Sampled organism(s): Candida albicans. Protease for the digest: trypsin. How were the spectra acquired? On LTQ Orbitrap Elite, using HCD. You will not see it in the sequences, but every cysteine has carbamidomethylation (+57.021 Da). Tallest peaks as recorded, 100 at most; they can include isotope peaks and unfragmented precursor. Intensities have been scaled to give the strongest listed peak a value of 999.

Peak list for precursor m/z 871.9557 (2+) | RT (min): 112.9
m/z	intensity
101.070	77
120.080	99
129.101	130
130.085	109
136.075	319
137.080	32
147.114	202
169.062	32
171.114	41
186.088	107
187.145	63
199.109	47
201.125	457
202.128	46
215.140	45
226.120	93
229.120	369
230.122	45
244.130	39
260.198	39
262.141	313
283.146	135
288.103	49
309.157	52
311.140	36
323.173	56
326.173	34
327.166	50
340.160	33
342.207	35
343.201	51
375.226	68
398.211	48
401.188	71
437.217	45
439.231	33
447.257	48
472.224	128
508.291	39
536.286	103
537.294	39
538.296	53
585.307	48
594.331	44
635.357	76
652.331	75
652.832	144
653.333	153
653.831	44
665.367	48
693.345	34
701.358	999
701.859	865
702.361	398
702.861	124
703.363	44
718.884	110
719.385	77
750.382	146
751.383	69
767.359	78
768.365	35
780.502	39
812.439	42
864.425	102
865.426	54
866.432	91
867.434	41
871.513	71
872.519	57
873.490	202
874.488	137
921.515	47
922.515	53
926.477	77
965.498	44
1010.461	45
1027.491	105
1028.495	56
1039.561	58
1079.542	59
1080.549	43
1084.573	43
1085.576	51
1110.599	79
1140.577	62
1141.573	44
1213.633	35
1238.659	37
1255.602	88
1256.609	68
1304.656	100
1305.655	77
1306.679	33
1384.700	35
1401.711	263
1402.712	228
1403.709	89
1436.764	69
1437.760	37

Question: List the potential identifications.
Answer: DIIPPQNVVDNYIDK
ID confidence: near certain

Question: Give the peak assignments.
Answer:
m/z 101.070: imm. Q
m/z 129.101: y1-18
m/z 130.085: y1-17
m/z 136.075: imm. Y
m/z 137.080: imm. Y M+1
m/z 147.114: y1
m/z 201.125: a2
m/z 202.128: a2 M+1
m/z 226.120: int(PQ)
m/z 229.120: b2
m/z 230.122: b2 M+1
m/z 244.130: y2-18
m/z 262.141: y2
m/z 323.173: int(PPQ)
m/z 342.207: b3
m/z 375.226: y3
m/z 437.217: int(PPQN)
m/z 439.231: int(PQNV)
m/z 536.286: int(PPQNV)
m/z 537.294: int(PPQNV) M+1
m/z 538.296: y4
m/z 635.357: int(PPQNVV)
m/z 652.331: y5
m/z 652.832: y11^2
m/z 653.333: int(PQNVVD)
m/z 701.358: y12^2
m/z 701.859: y12^2 M+1
m/z 702.361: y12^2 M+2
m/z 702.861: y12^2 M+3
m/z 767.359: y6
m/z 768.365: y6 M+1
m/z 866.432: y7
m/z 867.434: y7 M+1
m/z 965.498: y8
m/z 1079.542: y9
m/z 1080.549: y9 M+1
m/z 1304.656: y11
m/z 1305.655: y11 M+1
m/z 1401.711: y12
m/z 1402.712: y12 M+1
m/z 1403.709: y12 M+2